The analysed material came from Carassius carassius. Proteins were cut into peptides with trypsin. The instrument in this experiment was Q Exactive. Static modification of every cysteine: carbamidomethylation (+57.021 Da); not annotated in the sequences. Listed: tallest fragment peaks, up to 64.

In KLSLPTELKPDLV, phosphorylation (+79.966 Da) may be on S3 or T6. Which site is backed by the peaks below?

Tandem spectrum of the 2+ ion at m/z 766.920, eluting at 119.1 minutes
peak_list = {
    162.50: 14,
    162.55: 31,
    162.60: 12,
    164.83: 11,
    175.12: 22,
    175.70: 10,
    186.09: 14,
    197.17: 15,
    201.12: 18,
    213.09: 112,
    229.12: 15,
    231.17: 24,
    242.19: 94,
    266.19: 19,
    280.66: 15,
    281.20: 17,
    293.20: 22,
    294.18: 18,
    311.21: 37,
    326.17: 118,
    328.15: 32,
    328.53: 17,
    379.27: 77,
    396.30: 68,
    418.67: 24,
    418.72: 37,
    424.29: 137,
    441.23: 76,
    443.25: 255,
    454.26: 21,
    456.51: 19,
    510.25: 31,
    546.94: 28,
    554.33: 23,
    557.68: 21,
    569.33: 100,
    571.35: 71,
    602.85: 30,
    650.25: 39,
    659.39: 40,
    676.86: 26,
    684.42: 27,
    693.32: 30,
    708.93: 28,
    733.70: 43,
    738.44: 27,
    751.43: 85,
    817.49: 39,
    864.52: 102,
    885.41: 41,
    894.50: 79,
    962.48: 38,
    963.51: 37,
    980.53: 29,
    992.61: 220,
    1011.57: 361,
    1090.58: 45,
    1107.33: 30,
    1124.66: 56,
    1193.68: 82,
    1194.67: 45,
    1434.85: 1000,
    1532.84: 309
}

Modified at S3: KLS[+79.9663]LPTELKPDLV. What is seen for y(9) at 1011.57 and y(10) at 1124.66 fits S3 and does not fit T6.

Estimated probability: 0.99
Peak assignments: 231.17 -> y(2); 242.19 -> b(2); 311.21 -> b(3)-H3PO4; 326.17 -> internal PDL; 328.15 -> internal PTE; 424.29 -> b(4)-H3PO4; 441.23 -> internal LPTE; 443.25 -> y(4); 454.26 -> internal LKPD; 569.33 -> internal PTELK; 571.35 -> y(5); 602.85 -> b(11)-H3PO4 2+; 659.39 -> b(12)-H3PO4 2+; 684.42 -> y(6); 751.43 -> b(7)-H3PO4; 864.52 -> b(8)-H3PO4; 962.48 -> b(8); 992.61 -> b(9)-H3PO4; 1011.57 -> y(9); 1090.58 -> b(9); 1124.66 -> y(10); 1193.68 -> y(11)-H3PO4; 1532.84 -> parent